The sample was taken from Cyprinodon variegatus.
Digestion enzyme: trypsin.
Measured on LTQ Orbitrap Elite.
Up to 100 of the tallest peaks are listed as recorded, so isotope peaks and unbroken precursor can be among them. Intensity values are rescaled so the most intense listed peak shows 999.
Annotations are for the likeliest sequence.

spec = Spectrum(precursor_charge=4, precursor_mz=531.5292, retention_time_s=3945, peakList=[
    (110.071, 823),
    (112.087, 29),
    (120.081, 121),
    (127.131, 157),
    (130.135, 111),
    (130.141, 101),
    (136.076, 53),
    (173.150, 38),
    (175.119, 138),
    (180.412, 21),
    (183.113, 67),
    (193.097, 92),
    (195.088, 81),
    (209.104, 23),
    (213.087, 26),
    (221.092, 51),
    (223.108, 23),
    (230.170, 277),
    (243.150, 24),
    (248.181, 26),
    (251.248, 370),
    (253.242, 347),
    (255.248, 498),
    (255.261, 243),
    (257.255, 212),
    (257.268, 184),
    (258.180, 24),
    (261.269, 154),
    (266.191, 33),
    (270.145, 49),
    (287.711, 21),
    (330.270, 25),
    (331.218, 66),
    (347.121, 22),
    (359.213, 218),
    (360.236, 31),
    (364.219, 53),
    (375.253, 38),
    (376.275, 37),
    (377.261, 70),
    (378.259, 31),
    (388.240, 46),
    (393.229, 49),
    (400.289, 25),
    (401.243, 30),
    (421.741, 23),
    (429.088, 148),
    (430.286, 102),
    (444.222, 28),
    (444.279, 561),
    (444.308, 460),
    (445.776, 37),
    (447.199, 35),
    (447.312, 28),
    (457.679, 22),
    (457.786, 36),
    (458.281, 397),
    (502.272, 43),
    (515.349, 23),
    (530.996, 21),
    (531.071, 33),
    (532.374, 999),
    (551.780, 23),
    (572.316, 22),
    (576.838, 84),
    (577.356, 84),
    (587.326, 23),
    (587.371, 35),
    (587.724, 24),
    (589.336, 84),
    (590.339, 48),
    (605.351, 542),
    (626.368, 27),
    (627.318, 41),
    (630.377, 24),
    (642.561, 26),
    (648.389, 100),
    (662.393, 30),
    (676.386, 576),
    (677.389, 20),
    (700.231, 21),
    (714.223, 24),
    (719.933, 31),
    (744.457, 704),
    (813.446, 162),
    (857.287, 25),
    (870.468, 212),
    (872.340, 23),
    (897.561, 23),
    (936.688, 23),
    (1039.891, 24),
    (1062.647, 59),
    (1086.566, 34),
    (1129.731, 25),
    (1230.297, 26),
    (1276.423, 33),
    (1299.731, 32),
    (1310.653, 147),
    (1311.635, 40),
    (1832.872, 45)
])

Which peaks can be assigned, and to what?
110.071 (imm. H) | 112.087 (imm. R-NH3) | 120.081 (imm. F) | 127.131 (reporter) | 130.135 (reporter) | 130.141 (reporter) | 136.076 (imm. Y) | 175.119 (y1+) | 193.097 (internal-GY-CO) | 195.088 (internal-HG) | 209.104 (internal-AH) | 213.087 (internal-DP) | 221.092 (internal-GY) | 230.170 (tag ion) | 258.180 (y2-NH3++) | 331.218 (a1+) | 347.121 (internal-SSGD) | 359.213 (b1+) | 364.219 (y4-NH3++) | 430.286 (a2+) | 458.281 (b2+) | 502.272 (y7++) | 515.349 (y2-NH3+) | 551.780 (b8-H2O++) | 577.356 (a3+) | 605.351 (b3+) | 627.318 (y9++) | 630.377 (y3-NH3+) | 648.389 (a4+) | 676.386 (b4+) | 677.389 (b4+ iso1) | 744.457 (y4+) | 813.446 (b5+) | 870.468 (b6+) | 1310.653 (y10+)

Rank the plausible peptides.
- [TMT6plex]-EVFAHGYSSGDPDK[TMT6plex]R 99%